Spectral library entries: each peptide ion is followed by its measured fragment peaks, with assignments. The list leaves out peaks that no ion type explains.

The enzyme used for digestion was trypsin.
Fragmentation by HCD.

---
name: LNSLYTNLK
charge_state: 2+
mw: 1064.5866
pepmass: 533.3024
ions:
  129.1019: 100.0  # y1-H2O
  130.0861: 16.6  # y1-NH3
  136.0760: 64.1  # imm. Y
  147.1130: 49.1  # y1
  173.1291: 15.0  # internal-SL-CO
  183.1139: 31.8  # internal-SL-H2O
  200.1398: 26.8  # a2
  201.1241: 24.3  # internal-SL
  211.1081: 20.9  # b2-NH3
  228.1344: 48.9  # b2
  297.1555: 18.1  # b3-H2O
  315.1677: 24.7  # b3
  374.2405: 19.8  # y3
  475.2856: 32.8  # y4
  638.3508: 73.4  # y5
  751.4434: 15.5  # y6
  838.4626: 46.9  # y7
  952.5175: 17.9  # y8
Match confidence: 0.99

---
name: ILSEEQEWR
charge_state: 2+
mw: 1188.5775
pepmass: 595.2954
ions:
  175.1190: 19.1  # y1
  199.1803: 52.1  # a2
  227.1755: 11.9  # b2
  361.1978: 13.3  # y2
  618.2939: 12.8  # y4
  747.3438: 19.8  # y5
  876.3863: 14.7  # y6
  963.4135: 100.0  # y7
  1076.4973: 23.7  # y8
Match confidence: 0.99

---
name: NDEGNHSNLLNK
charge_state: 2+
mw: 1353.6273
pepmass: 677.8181
ions:
  147.1129: 64.0  # y1
  202.0828: 41.4  # a2
  230.0762: 44.2  # b2
  244.1285: 56.6  # y2-NH3
  261.1563: 100.0  # y2
  374.2404: 36.6  # y3
  434.6584: 22.9  # b8++
  688.4059: 28.8  # y6
  850.3117: 25.8  # b8-H2O
  868.3220: 56.4  # b8
  964.3743: 25.1  # b9-NH3
  981.3878: 82.0  # b9
  996.5162: 36.6  # y9
  1077.4564: 33.3  # b10-NH3
Match confidence: 0.99